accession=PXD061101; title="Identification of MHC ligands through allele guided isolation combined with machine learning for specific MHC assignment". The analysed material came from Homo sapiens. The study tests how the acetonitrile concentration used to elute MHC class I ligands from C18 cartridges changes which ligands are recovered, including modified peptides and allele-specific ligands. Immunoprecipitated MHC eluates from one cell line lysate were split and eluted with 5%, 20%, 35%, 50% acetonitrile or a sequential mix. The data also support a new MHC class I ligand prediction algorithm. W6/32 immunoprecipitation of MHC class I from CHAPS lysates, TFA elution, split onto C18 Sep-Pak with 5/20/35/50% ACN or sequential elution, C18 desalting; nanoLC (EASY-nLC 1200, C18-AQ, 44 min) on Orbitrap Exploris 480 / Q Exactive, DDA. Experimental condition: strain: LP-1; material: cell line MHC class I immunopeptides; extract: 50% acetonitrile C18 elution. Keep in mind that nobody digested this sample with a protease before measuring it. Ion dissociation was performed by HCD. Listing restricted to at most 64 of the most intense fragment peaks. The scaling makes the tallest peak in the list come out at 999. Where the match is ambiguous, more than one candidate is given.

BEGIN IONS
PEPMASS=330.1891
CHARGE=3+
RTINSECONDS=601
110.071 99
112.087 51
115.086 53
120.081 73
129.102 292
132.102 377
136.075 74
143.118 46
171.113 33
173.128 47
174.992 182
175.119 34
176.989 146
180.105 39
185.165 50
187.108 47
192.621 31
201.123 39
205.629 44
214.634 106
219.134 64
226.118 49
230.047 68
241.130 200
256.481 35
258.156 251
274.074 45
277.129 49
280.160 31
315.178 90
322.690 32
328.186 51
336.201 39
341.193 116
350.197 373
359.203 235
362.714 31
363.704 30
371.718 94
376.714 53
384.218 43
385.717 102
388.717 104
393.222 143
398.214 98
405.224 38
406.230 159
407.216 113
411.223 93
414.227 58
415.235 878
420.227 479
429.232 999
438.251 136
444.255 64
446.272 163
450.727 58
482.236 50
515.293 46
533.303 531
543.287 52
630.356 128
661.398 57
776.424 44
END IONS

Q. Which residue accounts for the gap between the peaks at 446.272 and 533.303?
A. Gap: 87.031 | Match: serine (S) | Residue mass: 87.032

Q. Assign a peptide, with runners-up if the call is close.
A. TRTPSRASL
Reliability: confident

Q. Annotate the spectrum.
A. y1 at 132.102; y2 at 219.134; y4 at 446.272; y5 at 533.303; y6 at 630.356; y8++ at 444.255; b2 at 258.156; b3 at 359.203; b3++ at 180.105; b5 at 543.287; b6++ at 350.197; b7++ at 385.717; b8++ at 429.232; y2-H2O at 201.123; y4-H2O++ at 214.634; y5-H2O at 515.293; b2-NH3 at 241.130; b3-H2O at 341.193; b7-H2O++ at 376.714; b8-H2O++ at 420.227; internal-SRA at 315.178; immonium R-NH3 at 112.087

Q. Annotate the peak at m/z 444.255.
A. m/z 444.255 is y8++: the last 8 residues (RTPSRASL), charge 2+.

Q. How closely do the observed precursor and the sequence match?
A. Calc. m/z 330.1893, error -0.7 ppm.

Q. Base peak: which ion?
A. What appears at m/z 429.232 is b8++, namely the first 8 residues (TRTPSRAS), charge 2+.